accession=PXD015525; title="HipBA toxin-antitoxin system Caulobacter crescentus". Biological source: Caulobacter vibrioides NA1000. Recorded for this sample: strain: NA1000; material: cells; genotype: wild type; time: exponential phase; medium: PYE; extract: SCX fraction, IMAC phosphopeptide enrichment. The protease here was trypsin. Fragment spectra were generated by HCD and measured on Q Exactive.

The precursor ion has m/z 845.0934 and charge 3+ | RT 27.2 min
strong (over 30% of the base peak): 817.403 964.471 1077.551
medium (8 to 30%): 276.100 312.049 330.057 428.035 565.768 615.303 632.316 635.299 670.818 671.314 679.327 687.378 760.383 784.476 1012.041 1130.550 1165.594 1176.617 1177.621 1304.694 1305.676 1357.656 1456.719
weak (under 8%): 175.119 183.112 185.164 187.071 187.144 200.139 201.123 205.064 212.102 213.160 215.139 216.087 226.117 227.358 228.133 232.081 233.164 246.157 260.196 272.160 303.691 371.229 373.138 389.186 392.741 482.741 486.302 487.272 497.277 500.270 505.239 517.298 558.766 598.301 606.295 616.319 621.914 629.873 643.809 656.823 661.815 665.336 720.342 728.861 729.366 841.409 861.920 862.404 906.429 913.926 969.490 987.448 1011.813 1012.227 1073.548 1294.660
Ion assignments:
260.20,y2
517.30,y4
632.32,y5
760.38,y6
817.40,y7
964.47,y8
482.74,y8++
1077.55,y9
1176.62,y10
1304.69,y12
205.06,b2
276.10,b3
389.19,b4
616.32,b6
565.77,b10++
615.30,b11++
643.81,b12++
1357.66,b13
679.33,b13++
1456.72,b14
728.86,b14++
371.23,y3-H2O
500.27,y4-NH3
212.10,b3-CH4SO
598.30,b6-H2O
1165.59,b11-CH4SO
606.30,b11-H2O++
635.30,b12-NH3++
670.82,b13-NH3++
720.34,b14-NH3++
185.16,internal VI-CO
200.14,internal LN-CO
213.16,internal VI
228.13,internal LN
373.14,internal DQE
729.37,b14++ isotope
1177.62,y10 isotope
Hits:
  GM[Oxidation]ALNLERDNVGAVIFGQDQEIK	0.99
Modified residues: oxidation on M2 | Calculated monoisotopic mass: 2532.2642 Da | Matched intensity: 66% | Bonds covered: 15 of 22 | From protein: ATP synthase subunit alpha (atpA, B8H5I2) | Protein positions: 62-84 | Protein's organism: Caulobacter vibrioides